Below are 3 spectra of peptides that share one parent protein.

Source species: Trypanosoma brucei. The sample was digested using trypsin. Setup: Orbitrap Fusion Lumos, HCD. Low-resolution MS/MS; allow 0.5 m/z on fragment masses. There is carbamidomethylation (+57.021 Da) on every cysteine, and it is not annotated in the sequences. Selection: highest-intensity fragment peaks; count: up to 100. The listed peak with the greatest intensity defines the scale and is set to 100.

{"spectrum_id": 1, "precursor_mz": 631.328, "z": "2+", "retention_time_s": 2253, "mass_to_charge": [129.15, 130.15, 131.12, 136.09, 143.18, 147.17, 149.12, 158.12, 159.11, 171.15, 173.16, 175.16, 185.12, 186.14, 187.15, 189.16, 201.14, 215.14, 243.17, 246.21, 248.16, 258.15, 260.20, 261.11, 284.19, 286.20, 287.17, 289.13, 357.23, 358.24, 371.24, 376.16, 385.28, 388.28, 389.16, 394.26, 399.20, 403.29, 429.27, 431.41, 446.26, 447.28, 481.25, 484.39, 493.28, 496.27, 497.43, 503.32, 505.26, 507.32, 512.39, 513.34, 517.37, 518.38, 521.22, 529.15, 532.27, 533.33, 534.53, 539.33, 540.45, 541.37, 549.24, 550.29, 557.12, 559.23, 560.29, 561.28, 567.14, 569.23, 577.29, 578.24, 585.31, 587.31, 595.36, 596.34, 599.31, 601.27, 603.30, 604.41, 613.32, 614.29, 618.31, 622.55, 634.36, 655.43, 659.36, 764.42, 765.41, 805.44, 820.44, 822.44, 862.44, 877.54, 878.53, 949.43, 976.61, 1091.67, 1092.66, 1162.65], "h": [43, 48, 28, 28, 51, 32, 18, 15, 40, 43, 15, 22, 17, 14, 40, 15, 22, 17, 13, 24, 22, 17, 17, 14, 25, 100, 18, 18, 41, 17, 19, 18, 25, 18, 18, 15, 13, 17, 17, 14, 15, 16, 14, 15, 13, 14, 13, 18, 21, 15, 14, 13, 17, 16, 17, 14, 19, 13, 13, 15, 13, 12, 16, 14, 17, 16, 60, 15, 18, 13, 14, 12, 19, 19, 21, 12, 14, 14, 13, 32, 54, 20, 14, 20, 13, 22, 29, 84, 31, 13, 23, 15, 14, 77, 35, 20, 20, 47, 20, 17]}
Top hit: VADVICSEQLK - very strong
Assigned peaks:
129.15  y1-H2O
130.15  y1-NH3
143.18  a2
147.17  y1
171.15  b2
258.15  a3
260.20  y2
286.20  b3
357.23  a4
371.24  y3-NH3
385.28  b4
388.28  y3
517.37  y4
604.41  y5
622.55  precursor-H2O²⁺
764.42  y6
765.41  y6 isotope
877.54  y7
878.53  y7 isotope
976.61  y8
1091.67  y9
1092.66  y9 isotope
1162.65  y10

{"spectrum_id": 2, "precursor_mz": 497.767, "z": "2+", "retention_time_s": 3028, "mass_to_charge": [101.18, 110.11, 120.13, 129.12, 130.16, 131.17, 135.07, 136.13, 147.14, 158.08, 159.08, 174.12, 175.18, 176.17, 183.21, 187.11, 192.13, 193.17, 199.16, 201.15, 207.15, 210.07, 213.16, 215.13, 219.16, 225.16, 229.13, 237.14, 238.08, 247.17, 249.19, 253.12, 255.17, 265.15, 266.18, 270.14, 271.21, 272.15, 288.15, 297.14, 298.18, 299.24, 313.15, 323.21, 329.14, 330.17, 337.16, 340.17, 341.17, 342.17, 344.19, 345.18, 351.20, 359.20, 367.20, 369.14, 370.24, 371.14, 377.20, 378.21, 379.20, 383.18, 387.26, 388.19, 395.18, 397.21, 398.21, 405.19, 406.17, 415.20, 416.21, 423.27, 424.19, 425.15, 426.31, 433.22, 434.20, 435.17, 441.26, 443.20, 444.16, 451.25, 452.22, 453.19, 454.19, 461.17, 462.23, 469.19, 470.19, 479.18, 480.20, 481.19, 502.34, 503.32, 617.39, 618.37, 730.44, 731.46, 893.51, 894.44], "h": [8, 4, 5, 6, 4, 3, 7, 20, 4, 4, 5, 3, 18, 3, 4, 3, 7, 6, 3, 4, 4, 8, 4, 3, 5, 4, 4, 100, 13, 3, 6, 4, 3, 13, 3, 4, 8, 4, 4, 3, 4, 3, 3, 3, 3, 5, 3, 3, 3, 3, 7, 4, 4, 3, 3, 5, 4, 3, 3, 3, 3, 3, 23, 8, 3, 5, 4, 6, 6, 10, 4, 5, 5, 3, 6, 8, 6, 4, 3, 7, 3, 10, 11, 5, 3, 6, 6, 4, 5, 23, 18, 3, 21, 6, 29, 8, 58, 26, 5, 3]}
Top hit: TYLDDVLR - very strong
Assigned peaks:
136.13  imm. Y
158.08  y1-NH3
175.18  y1
237.14  a2
247.17  b2-H2O
265.15  b2
271.21  y2-NH3
288.15  y2
387.26  y3
388.19  y3 isotope
502.34  y4
503.32  y4 isotope
617.39  y5
618.37  y5 isotope
730.44  y6
731.46  y6 isotope
893.51  y7
894.44  y7 isotope

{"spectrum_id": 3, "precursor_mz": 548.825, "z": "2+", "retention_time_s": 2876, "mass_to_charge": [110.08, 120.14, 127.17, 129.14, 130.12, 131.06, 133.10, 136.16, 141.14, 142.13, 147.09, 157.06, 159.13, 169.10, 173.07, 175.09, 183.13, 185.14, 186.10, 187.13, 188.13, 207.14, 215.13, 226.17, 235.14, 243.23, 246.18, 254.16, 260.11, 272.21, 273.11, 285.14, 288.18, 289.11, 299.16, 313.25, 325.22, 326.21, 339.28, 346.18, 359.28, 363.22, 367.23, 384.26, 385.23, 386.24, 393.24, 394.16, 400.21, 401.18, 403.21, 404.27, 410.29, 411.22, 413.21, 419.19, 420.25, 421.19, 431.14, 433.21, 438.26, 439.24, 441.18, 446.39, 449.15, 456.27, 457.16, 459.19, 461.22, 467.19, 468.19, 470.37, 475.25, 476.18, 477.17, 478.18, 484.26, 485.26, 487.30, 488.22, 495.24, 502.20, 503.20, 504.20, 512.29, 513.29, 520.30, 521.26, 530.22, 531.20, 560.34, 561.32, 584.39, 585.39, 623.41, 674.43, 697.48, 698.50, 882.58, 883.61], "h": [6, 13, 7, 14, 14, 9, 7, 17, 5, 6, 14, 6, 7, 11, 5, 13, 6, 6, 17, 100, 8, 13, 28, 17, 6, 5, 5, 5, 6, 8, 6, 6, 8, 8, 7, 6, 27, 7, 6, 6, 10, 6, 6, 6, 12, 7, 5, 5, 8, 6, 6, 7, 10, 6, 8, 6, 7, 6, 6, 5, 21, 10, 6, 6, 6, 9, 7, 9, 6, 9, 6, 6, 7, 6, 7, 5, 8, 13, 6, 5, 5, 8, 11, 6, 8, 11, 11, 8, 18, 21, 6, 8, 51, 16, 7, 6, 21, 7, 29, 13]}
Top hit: DVGQLPQVIK - very strong
Assigned peaks:
129.14  y1-H2O
130.12  y1-NH3
147.09  y1
187.13  a2
215.13  b2
243.23  y2-NH3
254.16  b3-H2O
272.21  b3
359.28  y3
400.21  b4
485.26  a5
487.30  y4
495.24  b5-H2O
513.29  b5
584.39  y5
585.39  y5 isotope
697.48  y6
698.50  y6 isotope
882.58  y8
883.61  y8 isotope

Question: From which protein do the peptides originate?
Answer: Uncharacterized protein (Tb11.02.0800, Q386I2).